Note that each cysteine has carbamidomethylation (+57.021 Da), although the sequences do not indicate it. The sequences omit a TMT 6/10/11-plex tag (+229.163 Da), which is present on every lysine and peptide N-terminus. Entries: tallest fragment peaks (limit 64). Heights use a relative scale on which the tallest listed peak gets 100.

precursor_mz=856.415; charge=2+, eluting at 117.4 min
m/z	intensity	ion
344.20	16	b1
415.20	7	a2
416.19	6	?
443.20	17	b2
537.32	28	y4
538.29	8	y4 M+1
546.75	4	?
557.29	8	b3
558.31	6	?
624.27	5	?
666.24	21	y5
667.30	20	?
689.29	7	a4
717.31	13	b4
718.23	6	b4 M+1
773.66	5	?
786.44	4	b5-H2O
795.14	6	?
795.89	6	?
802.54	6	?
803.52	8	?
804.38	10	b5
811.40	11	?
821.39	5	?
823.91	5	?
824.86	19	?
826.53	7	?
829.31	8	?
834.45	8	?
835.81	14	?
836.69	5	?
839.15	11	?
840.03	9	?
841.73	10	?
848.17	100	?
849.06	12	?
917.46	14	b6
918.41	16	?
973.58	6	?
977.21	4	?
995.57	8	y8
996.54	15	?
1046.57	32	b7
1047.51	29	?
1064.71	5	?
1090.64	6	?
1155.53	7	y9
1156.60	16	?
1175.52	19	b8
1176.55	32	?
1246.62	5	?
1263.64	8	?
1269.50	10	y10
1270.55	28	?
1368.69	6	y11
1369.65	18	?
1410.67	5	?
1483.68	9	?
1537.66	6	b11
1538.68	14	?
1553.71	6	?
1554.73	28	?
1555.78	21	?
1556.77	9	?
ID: NVNCSIEESFQR, 99%
Modified residues: only the fixed ones
Formula: C68[13C]4H115N20[15N]O25S
Calculated monoisotopic mass: 1710.8198 Da
Explained intensity: 30%
Organism: Rattus norvegicus

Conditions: Organism(s): Rattus norvegicus. Sample details: strain: Han Wistar (RjHan:WI); time: 12 weeks on diet; diet: CDAA and CSAA animals mixed in one TMT plex. Proteins were subjected to digestion with trypsin. Spectra from Orbitrap Fusion Lumos, fragmentation method CID. Fragment tolerance: 0.5 m/z.